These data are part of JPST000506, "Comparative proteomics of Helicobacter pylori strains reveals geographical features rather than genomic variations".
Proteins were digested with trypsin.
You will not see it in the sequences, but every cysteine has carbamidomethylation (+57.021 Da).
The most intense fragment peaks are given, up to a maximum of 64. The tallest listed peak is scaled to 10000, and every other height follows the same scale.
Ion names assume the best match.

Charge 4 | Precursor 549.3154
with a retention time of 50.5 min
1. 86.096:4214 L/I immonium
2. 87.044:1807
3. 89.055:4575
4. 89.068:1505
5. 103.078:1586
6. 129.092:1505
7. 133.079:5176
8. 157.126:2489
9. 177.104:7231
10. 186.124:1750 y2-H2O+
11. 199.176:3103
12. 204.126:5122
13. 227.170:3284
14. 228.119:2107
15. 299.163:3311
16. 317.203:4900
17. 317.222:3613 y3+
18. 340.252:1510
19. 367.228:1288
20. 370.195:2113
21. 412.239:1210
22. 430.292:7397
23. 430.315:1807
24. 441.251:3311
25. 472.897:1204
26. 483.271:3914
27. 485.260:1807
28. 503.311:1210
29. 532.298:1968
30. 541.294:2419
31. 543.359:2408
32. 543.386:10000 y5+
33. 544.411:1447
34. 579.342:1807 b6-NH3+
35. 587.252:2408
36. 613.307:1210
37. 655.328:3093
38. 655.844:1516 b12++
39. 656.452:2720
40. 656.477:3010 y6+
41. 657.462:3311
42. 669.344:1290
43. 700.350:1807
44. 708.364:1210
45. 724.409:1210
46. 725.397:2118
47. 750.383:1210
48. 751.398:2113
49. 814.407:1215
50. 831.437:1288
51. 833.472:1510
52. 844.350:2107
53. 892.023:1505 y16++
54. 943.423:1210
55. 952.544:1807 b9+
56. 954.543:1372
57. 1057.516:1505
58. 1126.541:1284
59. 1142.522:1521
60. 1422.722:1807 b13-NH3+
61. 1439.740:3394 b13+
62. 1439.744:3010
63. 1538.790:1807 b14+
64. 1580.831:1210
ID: AILNALENLKDDEVLLILGK
P(correct): 0.90
Modifications: none
Chemical formula: C99H172N24O31
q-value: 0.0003
Protein: UDP-N-acetylmuramoyl-L-alanyl-D-glutamate--2,6-diaminopimelate ligase (murE, O26027)
Organism: Helicobacter pylori